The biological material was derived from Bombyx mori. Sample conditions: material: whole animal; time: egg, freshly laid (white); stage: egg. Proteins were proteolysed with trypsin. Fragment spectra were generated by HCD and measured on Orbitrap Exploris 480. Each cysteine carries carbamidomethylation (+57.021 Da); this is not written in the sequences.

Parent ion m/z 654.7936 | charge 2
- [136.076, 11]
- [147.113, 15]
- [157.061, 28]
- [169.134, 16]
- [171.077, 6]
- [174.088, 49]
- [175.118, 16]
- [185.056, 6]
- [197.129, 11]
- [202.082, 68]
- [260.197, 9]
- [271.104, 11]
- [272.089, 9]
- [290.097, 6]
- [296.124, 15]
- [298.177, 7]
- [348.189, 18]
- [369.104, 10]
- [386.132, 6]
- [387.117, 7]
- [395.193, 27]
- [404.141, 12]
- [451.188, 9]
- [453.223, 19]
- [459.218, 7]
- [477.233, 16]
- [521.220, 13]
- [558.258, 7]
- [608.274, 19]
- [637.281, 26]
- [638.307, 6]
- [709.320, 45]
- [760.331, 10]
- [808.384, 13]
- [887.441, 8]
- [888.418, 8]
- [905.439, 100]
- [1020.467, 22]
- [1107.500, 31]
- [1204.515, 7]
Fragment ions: y1 +K at 147.11 | y3 +SN at 348.19 | y4 +E at 477.23 | y5 +M at 608.27 | y6 +T at 709.32 | y7 +V at 808.38 | y8 +P at 905.44 | y8^2 at 453.22 | y9 +D at 1020.47 | y10 +S at 1107.50 | b2 +NS at 202.08 | b4 +SD at 404.14 | y4-H2O at 459.22 | y8-NH3 at 888.42 | b2-NH3 at 185.06 | b3-H2O at 271.10 | b3-NH3 at 272.09 | b4-H2O at 386.13 | b4-NH3 at 387.12 | a2 at 174.09 | internal PV-CO at 169.13 | internal PV at 197.13 | internal SSD at 290.10 | internal PVT at 298.18 | internal PVTME at 558.26
Shortlist:
1. NSSDPVTMESNK: 99%
Elemental formula: C51H85N15O23S | Share of listed intensity explained: 73% | Bond coverage: 9 of 11 | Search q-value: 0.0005 | Order taken from the database: N1-S2, S10-N11